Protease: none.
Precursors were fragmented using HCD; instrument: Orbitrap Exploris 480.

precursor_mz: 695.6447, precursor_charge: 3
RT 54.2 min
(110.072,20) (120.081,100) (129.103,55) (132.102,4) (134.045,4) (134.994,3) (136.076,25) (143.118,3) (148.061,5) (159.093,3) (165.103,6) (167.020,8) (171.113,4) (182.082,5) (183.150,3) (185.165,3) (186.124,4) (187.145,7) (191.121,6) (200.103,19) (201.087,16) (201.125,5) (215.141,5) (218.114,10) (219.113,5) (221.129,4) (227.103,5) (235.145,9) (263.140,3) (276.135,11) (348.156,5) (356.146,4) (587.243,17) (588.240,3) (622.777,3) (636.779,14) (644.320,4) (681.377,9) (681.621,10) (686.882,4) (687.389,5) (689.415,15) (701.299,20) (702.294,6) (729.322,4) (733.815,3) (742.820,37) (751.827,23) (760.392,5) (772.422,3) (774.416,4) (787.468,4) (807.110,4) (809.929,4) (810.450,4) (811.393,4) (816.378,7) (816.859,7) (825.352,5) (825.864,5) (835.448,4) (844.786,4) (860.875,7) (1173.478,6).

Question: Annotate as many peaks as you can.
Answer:
ion	m/z
y2	218.114
b2	227.103
b3	356.146
b10	1173.478
b10++	587.243
b11++	636.779
b12++	701.299
b13++	751.827
b14++	825.352
b15++	860.875
y2-H2O	200.103
y2-NH3	201.087
y3-NH3	348.156
b13-H2O++	742.820
FA internal	219.113
FQ internal	276.135
Imm-H	110.072
Imm-F	120.081

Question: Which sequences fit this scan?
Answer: PEEVHHGEEEVETFAFQA (0.99)

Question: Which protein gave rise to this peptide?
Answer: Heat shock protein HSP 90-beta (HSP90AB1, P08238, Homo sapiens), residues 2 to 19 (shared; other genes: 1).

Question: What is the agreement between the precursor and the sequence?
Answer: The computed m/z is 695.6447; the error is therefore 0.0 ppm.

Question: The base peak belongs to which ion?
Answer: The peak at m/z 120.081 comes from Imm-F, that is, the immonium ion of phenylalanine.